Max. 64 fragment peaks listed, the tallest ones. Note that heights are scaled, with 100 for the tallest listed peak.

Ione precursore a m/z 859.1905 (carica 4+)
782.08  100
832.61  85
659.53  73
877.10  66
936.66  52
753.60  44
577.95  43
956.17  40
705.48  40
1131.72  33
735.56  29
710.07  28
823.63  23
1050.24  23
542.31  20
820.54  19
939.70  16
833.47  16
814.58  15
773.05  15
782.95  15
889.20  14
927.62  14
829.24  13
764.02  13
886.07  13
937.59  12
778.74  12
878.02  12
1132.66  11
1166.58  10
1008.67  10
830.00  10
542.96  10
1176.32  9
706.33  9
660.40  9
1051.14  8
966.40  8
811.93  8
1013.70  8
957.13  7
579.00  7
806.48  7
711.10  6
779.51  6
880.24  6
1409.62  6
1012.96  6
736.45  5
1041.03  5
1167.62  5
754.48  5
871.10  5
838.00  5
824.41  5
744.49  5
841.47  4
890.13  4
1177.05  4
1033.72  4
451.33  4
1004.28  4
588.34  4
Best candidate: (tmtpro)-VEGDTC(cam)SLNEFTITGSTYAPIGEVHK(tmtpro) (confident)
Modified residues: a TMTpro tag on the N-terminus, carbamidomethylation on C6 and a TMTpro tag on K26
Formula: C138[13C]14H239N33[15N]4O50S
Mass error: -1.1 ppm
Matched intensity: 71%
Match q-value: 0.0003
Taxon: Homo sapiens
Measured neutral mass: 3432.733 Da
Identified fragments: {"y1": 451.33, "y7++": 542.31, "y8++": 577.95, "y2": 588.34, "y9++": 659.53, "b4": 705.48, "b4 isotope": 706.33, "y10++": 710.07, "y11++": 753.60, "y12++": 782.08, "b5": 806.48, "y20+++ or y13-H2O++": 823.63, "y13++": 832.61, "y21+++ or b13-H2O++": 877.10, "b13++": 886.07, "y14++": 889.20, "b14-H2O++": 927.62, "b14++": 936.66, "y15++": 939.70, "b15-H2O++": 956.17, "b6": 966.40, "b16++": 1008.67, "y16++": 1012.96, "b17-H2O++": 1050.24, "b18-H2O++": 1131.72, "b8": 1166.58, "b8 isotope": 1167.62, "b19++": 1176.32, "b10": 1409.62}

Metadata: Taxon: Homo sapiens. Experimental condition: material: retina (macular punch inferior to fovea); mixed in multiplex: post-mortem interval 12 h and 18 h, 7 donors; fraction: high pH fraction 26% acetonitrile. Protease for the digest: trypsin. Instrument: Orbitrap Eclipse; fragmentation: CID. MS2 resolution: low (0.5 m/z tolerance).